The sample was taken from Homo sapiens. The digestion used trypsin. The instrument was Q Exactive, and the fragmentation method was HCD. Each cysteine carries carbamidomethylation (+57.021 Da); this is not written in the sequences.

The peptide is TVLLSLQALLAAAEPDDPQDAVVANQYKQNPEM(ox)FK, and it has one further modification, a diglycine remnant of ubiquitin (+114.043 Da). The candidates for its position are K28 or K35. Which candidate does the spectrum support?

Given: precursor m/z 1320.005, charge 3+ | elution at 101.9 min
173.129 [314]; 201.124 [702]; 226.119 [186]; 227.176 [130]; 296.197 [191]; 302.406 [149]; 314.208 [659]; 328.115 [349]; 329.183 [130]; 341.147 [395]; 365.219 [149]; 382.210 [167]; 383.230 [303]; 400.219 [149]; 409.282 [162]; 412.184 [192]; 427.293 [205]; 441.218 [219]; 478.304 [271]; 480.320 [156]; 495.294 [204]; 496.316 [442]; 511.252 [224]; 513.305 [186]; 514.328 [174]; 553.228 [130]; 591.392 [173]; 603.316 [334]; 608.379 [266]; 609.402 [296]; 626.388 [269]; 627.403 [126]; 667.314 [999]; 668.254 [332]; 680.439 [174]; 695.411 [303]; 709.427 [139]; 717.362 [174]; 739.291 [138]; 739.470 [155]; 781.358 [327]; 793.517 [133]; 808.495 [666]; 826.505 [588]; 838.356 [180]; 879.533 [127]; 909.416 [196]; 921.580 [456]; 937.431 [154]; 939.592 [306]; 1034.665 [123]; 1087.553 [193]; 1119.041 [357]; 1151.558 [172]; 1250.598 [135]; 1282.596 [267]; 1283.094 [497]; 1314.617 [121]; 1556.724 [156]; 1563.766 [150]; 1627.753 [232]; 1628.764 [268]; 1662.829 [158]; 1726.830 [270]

K28 fits y3 at 441.218, y5 at 667.314 and y7 at 909.416; the alternative, K35, fails to. Site assignment: K28 (TVLLSLQALLAAAEPDDPQDAVVANQYK(gg)QNPEM(ox)FK).

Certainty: 0.99
Fragment annotation: [(441.22, "y3"), (667.31, "y5"), (781.36, "y6"), (909.42, "y7"), (1151.56, "y8"), (1314.62, "y9"), (1556.72, "y11"), (1627.75, "y12"), (1726.83, "y13"), (1119.04, "y18(2+)"), (1282.60, "y21(2+)"), (201.12, "b2"), (314.21, "b3"), (427.29, "b4"), (514.33, "b5"), (627.40, "b6"), (826.51, "b8"), (939.59, "b9"), (603.32, "y5-64"), (717.36, "y6-64"), (1087.55, "y8-64"), (1563.77, "y12-64"), (1662.83, "y13-64"), (1250.60, "y21-64(2+)"), (296.20, "b3-18"), (409.28, "b4-18"), (496.32, "b5-18"), (609.40, "b6-18"), (808.50, "b8-18"), (921.58, "b9-18"), (1034.67, "b10-18"), (173.13, "a2"), (226.12, "int PQ"), (227.18, "int LL"), (328.12, "int PDD"), (329.18, "int SLQ"), (341.15, "int DPQ"), (400.22, "int SLQA"), (412.18, "int PQDA"), (511.25, "int PQDAV"), (553.23, "int PDDPQ"), (668.25, "int PDDPQD"), (1283.09, "y21(2+)+i"), (1628.76, "y12+i")]